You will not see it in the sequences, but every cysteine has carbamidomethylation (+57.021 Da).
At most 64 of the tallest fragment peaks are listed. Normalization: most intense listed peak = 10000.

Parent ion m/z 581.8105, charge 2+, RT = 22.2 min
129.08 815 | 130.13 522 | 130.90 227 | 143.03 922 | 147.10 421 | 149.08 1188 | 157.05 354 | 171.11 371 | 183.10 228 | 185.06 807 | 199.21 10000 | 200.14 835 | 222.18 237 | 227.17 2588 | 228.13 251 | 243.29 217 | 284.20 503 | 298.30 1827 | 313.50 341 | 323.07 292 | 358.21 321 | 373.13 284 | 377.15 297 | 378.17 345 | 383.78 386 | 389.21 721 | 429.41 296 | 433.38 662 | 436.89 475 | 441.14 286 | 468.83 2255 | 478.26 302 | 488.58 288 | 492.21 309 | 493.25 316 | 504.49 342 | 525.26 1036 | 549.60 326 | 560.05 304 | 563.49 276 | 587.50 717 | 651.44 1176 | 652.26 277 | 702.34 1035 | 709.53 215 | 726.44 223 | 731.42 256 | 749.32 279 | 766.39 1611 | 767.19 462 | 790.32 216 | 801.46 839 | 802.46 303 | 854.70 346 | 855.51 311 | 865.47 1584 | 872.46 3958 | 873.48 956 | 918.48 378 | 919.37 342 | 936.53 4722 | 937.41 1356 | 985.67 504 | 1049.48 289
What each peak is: y1-H2O 129.08 | y1 147.10 | a2 199.21 | b2 227.17 | b3 298.30 | y6(2+) 383.78 | y3 389.21 | y7(2+) 433.38 | y8(2+) 468.83 | y9(2+) 525.26 | y5 651.44 | y5 iso1 652.26 | y6-NH3 749.32 | y6 766.39 | y6 iso1 767.19 | y7 865.47 | y8-H2O 918.48 | y8 936.53 | y8 iso1 937.41
Putative peptide: IIAVDM[Oxidation]DNKK - 0.99
Modified residues: oxidation on M6 | Precursor error: +0.1 ppm | Backbone bonds with an ion: 7 of 9 | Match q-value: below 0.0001 | Source protein: Zinc-dependent alcohol dehydrogenase AdhE2 (adhE2, I7GBX4) | Protein's organism: Mycolicibacterium smegmatis | Precursor neutral mass: 1161.606 Da | Order not fixed by the main ion series: M6-D7, N8-K9

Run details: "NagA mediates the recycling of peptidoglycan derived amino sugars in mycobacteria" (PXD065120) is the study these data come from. Sample species: Mycolicibacterium smegmatis. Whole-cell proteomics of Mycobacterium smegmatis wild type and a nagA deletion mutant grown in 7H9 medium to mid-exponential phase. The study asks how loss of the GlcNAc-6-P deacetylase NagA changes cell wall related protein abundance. The sample: material: whole cells; medium: Middlebrook 7H9; time: mid-exponential phase (OD600 0.8); genotype: wild type. The enzyme used for digestion was trypsin. Measured on Orbitrap Fusion. Low-resolution MS/MS; allow 0.5 m/z on fragment masses.